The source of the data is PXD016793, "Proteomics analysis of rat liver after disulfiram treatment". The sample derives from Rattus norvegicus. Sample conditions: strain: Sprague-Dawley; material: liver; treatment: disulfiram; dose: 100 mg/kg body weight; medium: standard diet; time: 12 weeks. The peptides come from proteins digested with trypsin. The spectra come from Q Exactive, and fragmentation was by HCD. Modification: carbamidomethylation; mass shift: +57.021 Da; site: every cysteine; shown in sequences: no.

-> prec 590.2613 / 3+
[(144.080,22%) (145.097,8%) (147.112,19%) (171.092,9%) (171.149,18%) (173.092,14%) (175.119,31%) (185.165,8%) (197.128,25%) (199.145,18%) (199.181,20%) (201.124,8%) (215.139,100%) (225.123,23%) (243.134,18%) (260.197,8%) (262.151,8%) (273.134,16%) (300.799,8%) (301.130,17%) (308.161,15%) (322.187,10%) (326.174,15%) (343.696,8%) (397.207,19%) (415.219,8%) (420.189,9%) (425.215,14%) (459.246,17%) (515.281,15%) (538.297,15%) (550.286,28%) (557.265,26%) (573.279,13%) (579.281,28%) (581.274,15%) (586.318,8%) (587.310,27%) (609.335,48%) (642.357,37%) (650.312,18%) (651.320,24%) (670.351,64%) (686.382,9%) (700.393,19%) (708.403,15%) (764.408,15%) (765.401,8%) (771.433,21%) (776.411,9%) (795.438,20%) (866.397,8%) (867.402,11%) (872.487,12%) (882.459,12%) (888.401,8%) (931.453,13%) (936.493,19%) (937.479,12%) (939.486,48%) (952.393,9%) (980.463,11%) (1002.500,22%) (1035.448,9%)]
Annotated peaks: 175.119 is y1 | 587.310 is y4 | 771.433 is y6 | 700.393 is y5 | 459.246 is y3 | 301.130 is b2 | 273.134 is a2 | 581.274 is y9 2+ | 931.453 is y7 | 322.187 is y2
Ranked matches:
1. HYFCETCALQHFR - secure
Chemical formula: C78H109N23O21S2
Monoisotopic mass: 1767.7610 Da
Mass error: +0.6 ppm
Bonds covered: 9 of 12
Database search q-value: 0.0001
From protein: Zinc finger protein 183 (Rnf113a2, A0A8I5ZN54)
Order taken from the database: H1-Y2, F3-C4, E5-T6